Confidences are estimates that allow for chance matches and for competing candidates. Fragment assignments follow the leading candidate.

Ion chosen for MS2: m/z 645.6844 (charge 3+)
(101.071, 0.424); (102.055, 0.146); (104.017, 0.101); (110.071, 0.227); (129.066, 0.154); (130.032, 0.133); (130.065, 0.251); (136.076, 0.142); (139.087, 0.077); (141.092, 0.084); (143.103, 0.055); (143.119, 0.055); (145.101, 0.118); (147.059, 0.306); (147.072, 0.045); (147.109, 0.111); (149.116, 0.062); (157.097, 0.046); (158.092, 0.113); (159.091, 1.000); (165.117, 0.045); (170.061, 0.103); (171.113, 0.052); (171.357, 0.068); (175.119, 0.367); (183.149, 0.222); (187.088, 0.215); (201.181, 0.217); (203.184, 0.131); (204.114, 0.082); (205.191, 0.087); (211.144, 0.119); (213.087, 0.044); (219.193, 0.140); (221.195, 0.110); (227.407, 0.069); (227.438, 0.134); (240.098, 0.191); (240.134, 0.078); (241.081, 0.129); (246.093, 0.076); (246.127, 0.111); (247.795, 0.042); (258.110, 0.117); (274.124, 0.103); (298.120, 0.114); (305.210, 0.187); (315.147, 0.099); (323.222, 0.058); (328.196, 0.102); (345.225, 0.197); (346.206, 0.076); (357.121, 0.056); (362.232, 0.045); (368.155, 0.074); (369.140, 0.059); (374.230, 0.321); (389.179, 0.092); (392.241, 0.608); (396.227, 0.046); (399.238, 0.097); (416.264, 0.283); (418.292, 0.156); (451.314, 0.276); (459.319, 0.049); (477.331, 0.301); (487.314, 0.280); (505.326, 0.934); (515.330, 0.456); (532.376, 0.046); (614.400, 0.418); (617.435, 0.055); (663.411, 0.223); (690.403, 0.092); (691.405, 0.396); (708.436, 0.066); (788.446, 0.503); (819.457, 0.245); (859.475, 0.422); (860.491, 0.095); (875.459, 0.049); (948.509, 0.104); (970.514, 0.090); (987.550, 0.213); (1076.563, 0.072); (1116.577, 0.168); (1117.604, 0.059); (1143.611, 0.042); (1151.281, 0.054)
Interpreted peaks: {"Imm-W": 159.091, "b2": 505.326, "b1": 392.241, "y7": 788.446, "y5": 515.330, "Imm-Q": 101.071, "y8": 859.475, "y6": 614.400, "b3": 691.405, "y1": 175.119, "a2": 477.331, "y4": 416.264, "b2-H2O": 487.314, "b4": 819.457, "a3": 663.411, "y9": 987.550, "y3": 345.225, "int QE-H2O": 240.098, "tag ion": 305.210, "y10": 1116.577, "int AG": 129.066, "Imm-E": 102.055, "int QE": 258.110, "y1-NH3": 158.092, "int C[+71.0371]V-CO": 246.127, "b5": 948.509, "int C[+71.0371]V": 274.124, "y3-NH3": 328.196, "int WQ": 315.147, "y4-NH3": 399.238, "y9-NH3": 970.514, "int AC[+71.0371]": 246.093, "b6": 1076.563, "int VA-CO": 143.119, "int VA": 171.113}
Top hit: [+304.2054]-SLWQEQAC[+71.0371]VVAGLR
P(correct): 90%
Other contenders: nothing close
Theoretical neutral mass: 1934.0351 Da
Precursor mass error: -1.9 ppm
Bonds covered: 12 of 13
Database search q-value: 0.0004
Taxon: Capra hircus
Neutral mass: 1934.031 Da
Residues whose order the peaks leave open: G12-L13

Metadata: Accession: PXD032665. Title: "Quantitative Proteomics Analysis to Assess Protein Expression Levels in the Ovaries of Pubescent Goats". Origin (species): Capra hircus. Recorded for this sample: strain: Anhui white goat; material: ovary; itraq mix: prepubertal and pubertal ovaries. Proteins were proteolysed with trypsin. MS/MS acquired on Q Exactive HF.